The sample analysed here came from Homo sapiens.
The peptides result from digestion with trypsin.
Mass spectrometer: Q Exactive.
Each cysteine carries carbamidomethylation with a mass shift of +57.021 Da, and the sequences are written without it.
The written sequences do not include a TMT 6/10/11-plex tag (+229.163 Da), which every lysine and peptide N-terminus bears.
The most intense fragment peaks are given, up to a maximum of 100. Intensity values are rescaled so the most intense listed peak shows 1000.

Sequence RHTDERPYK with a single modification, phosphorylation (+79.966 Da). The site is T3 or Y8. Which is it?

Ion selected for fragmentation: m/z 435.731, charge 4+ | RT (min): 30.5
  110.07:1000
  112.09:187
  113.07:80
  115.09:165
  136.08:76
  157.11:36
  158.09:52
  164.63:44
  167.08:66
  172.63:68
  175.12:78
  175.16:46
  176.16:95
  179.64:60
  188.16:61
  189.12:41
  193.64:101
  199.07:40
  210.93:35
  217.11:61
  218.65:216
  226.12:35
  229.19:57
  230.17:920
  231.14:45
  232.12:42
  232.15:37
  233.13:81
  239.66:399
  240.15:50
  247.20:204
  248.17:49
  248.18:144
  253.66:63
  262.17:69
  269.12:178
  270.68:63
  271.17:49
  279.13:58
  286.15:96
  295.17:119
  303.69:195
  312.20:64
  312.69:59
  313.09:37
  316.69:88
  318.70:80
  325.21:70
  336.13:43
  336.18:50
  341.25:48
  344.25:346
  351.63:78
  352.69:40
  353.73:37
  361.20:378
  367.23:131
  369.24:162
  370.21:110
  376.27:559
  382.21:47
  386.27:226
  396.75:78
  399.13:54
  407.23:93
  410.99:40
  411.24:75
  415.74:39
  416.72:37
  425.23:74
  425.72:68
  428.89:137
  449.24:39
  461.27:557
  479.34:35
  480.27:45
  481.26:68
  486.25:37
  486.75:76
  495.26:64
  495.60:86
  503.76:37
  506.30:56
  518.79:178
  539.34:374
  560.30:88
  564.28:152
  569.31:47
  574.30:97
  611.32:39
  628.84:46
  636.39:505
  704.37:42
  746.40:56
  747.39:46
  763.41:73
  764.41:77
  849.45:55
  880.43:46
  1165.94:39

Assigned site T3: RHT[+79.9663]DERPYK. Evidence: y5^2 at 461.27, y2 at 539.34 and y3 at 636.39. Fits T3. Does not fit Y8.

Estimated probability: 0.99
Peaks accounted for:
imm. H: 110.07
imm. R-17: 112.09
imm. Y: 136.08
b1^2: 193.64
intact tag: 230.17
b2-17^2: 253.66
b2^2: 262.17
int ER: 286.15
b3-98^2: 303.69
y3^2: 318.70
b4-98^2: 361.20
y1: 376.27
b1: 386.27
y4^2: 396.75
prec-98^4: 411.24
b5-98^2: 425.72
y5^2: 461.27
b2-17: 506.30
y6^2: 518.79
y2: 539.34
y7-98^2: 560.30
y8-98^2: 628.84
y3: 636.39